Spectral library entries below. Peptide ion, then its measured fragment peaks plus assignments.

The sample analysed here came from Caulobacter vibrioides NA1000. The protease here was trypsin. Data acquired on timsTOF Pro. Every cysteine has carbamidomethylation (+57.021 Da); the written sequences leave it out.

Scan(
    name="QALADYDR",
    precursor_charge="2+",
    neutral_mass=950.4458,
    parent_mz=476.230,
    peak_list={214.019: 3, 260.826: 3, 274.120: 6, 297.164: 5, 299.168: 5, 300.149: 4, 305.127: 3, 308.799: 10, 309.758: 3, 313.184: (4, "b3+"), 343.121: 5, 364.553: 7, 366.205: (6, "b4-H2O+"), 376.679: (7, "y6++"), 376.808: 5, 380.855: 5, 384.221: (3, "b4+"), 387.915: 3, 390.758: 4, 393.769: 2, 393.822: 7, 416.210: 4, 435.224: 5, 436.190: (4, "y3-NH3+"), 443.732: 5, 453.206: (32, "y3+"), 454.211: 43, 466.995: 4, 467.225: (38, "p-H2O++"), 467.745: 5, 468.211: 9, 481.233: (8, "b5-H2O+"), 505.203: 5, 543.565: 8, 550.227: (4, "y4-H2O+"), 568.222: 16, 568.236: (36, "y4+"), 570.248: 4, 574.332: 5, 577.269: 5, 579.237: 4, 587.314: 3, 603.368: 4, 621.266: (5, "y5-H2O+"), 622.259: 7, 623.241: 4, 639.228: 9, 639.271: (100, "y5+"), 640.837: 3, 641.145: 3, 641.258: 3, 643.272: 2, 650.259: 5, 699.379: 5, 704.425: 3, 734.427: 3, 735.302: 3, 743.367: 5, 752.359: (84, "y6+"), 759.325: (7, "b7-H2O+"), 760.317: (5, "b7-NH3+"), 762.340: 5, 823.400: (5, "y7+"), 933.441: 68}
)
Conf.: 0.99

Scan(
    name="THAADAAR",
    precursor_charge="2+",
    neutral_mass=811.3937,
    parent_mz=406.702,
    peak_list={204.074: 2, 221.454: 2, 229.134: 2, 239.117: (2, "b2+"), 253.092: 1, 258.101: 2, 262.133: 4, 266.118: 1, 275.136: 2, 284.115: 2, 293.118: 2, 301.153: 2, 310.134: 3, 310.150: (11, "b3+"), 312.658: 2, 317.188: 12, 317.197: (9, "y3+"), 329.142: 11, 339.181: 1, 340.120: 2, 354.176: 1, 356.701: 3, 358.168: 1, 361.698: 2, 366.172: 2, 369.185: 4, 373.961: 2, 376.172: 6, 377.189: 2, 380.178: 2, 380.676: 2, 395.162: 1, 399.196: 2, 400.185: 2, 415.191: (2, "y4-NH3+"), 418.213: 1, 432.220: (7, "y4+"), 453.207: 2, 466.211: 2, 468.211: 2, 481.197: 1, 484.284: 2, 486.230: (2, "y5-NH3+"), 492.190: 1, 496.223: (2, "b5+"), 503.255: (38, "y5+"), 510.260: 3, 512.304: 2, 513.254: 2, 533.796: 2, 537.248: 2, 539.250: 3, 550.769: 1, 556.289: (2, "y6-H2O+"), 557.269: (3, "y6-NH3+"), 574.293: (100, "y6+"), 575.267: 2, 584.273: 2, 599.314: 5, 611.266: 1, 614.343: 3, 627.305: 4, 711.346: (26, "y7+"), 812.401: (4, "p+")}
)
Conf.: 0.98

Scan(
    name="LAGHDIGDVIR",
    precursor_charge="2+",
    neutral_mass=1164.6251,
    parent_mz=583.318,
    peak_list={310.112: (2, "internal-GHD"), 351.212: (2, "a4+"), 379.207: (4, "b4+"), 381.151: (2, "internal-AGHD"), 387.270: (5, "y3+"), 476.222: (1, "b5-H2O+"), 494.234: (6, "b5+"), 518.273: 1, 531.769: 1, 559.318: (11, "y5+"), 574.309: (4, "p-H2O++"), 579.322: (2, "a6+"), 607.320: (3, "b6+"), 672.400: (15, "y6+"), 779.362: (3, "b8+"), 787.428: (22, "y7+"), 874.256: 1, 878.433: (2, "b9+"), 924.488: (14, "y8+"), 926.475: 1, 934.466: 2, 946.467: 2, 981.508: (33, "y9+"), 991.518: (1, "b10+"), 1052.546: (29, "y10+"), 1123.603: 1, 1130.595: 4, 1148.613: 4, 1165.631: (100, "p+")}
)
Conf.: 0.99

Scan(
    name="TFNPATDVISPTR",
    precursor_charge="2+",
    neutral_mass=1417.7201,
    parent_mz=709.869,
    peak_list={221.127: (13, "a2+"), 249.107: 7, 249.119: (9, "b2+"), 252.128: 5, 284.120: 4, 315.070: 4, 323.140: 4, 327.126: 4, 357.183: 4, 359.167: 4, 363.166: (4, "b3+"), 383.694: 4, 387.165: 6, 419.201: 4, 428.177: 5, 446.189: 4, 460.248: (13, "y4+"), 465.734: 4, 470.218: 5, 484.228: 6, 488.254: 5, 491.249: 4, 508.233: 4, 508.272: 4, 513.240: (4, "b5-H2O+"), 524.248: 5, 528.767: 4, 531.248: 5, 531.273: 5, 538.770: 11, 541.255: 7, 556.253: 4, 559.271: 6, 568.287: 4, 569.783: 4, 573.325: 15, 573.342: 12, 573.797: 5, 581.255: 4, 632.353: 21, 655.343: 5, 662.336: 4, 664.824: 10, 672.404: (9, "y6+"), 688.325: 4, 690.336: 4, 700.347: 20, 704.393: 4, 712.362: 4, 719.306: 5, 787.429: (13, "y7+"), 828.396: (7, "b8-H2O+"), 829.433: 4, 846.397: (4, "b8+"), 850.945: 4, 863.415: 52, 888.480: (14, "y8+"), 959.516: (10, "y9+"), 1056.566: (100, "y10+"), 1132.574: 5, 1170.611: (40, "y11+"), 1400.685: 17, 1402.684: 12, 1417.733: 22}
)
Conf.: 0.99

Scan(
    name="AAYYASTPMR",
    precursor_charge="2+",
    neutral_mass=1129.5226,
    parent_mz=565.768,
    peak_list={285.117: 3, 299.137: 27, 306.143: (10, "b3+"), 306.160: (4, "y2+"), 313.154: 4, 327.109: 4, 327.128: 6, 350.704: 12, 388.230: 4, 398.164: 6, 403.209: (10, "y3+"), 404.197: (6, "y7-H2O++"), 409.169: 6, 413.202: (7, "y7++"), 421.597: 9, 424.182: 5, 438.229: 4, 440.646: 9, 460.194: 4, 461.169: 4, 469.212: (3, "b4+"), 471.221: 4, 491.284: 5, 504.261: (5, "y4+"), 508.283: 5, 512.243: 10, 513.118: 4, 516.275: 7, 544.799: 6, 550.279: 4, 552.279: 4, 555.268: 3, 556.261: 4, 576.275: 5, 582.252: 7, 591.291: (75, "y5+"), 591.320: 4, 592.318: 4, 593.281: 3, 619.302: 5, 621.274: 3, 627.280: (4, "b6+"), 642.325: 7, 656.322: 4, 662.327: (100, "y6+"), 663.367: 4, 664.273: 4, 676.355: 4, 700.346: 4, 712.311: 7, 789.393: 8, 825.392: (55, "b8+"), 827.412: 6, 856.456: 5, 875.350: 4, 881.404: 6, 883.461: 8, 891.432: 4, 947.435: 4, 988.452: 35, 988.458: (16, "y8+"), 1059.498: (6, "y9+"), 1069.460: 24, 1095.622: 5}
)
Conf.: 0.99

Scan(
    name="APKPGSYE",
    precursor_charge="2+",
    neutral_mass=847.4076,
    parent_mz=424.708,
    peak_list={223.106: 4, 226.154: (3, "internal-PK"), 233.646: 5, 242.110: 5, 260.647: (3, "b6-H2O++"), 284.149: 3, 295.133: 3, 297.188: (6, "b3+"), 301.665: 11, 311.120: (12, "y2+"), 325.173: 4, 337.183: 5, 344.193: 8, 344.204: 3, 352.193: 8, 356.050: 3, 359.162: 15, 366.208: 3, 370.206: (4, "internal-KPGS"), 377.180: 10, 380.136: 3, 387.167: 8, 398.153: (4, "y3+"), 405.180: 14, 405.198: 3, 406.177: 7, 436.221: 3, 442.248: 3, 447.195: 5, 467.264: 12, 484.219: 3, 485.252: 3, 487.266: 3, 488.257: 5, 505.272: 10, 515.258: 8, 515.284: 3, 520.289: (27, "b6-H2O+"), 529.281: 3, 533.262: 6, 534.216: (21, "y5-H2O+"), 538.297: (46, "b6+"), 551.277: 3, 552.229: (100, "y5+"), 561.266: 7, 578.308: 3, 584.315: 7, 602.327: 17, 605.266: 3, 612.313: 9, 630.327: (5, "internal-PKPGSY"), 631.325: 7, 658.370: 3, 662.312: (4, "y6-H2O+"), 663.298: (3, "y6-NH3+"), 673.369: (3, "a7+"), 673.387: 3, 680.324: (51, "y6+"), 681.362: 3, 683.350: (10, "b7-H2O+"), 701.360: (23, "b7+"), 759.368: (13, "y7-H2O+"), 777.376: (52, "y7+"), 777.405: 7}
)
Conf.: 0.99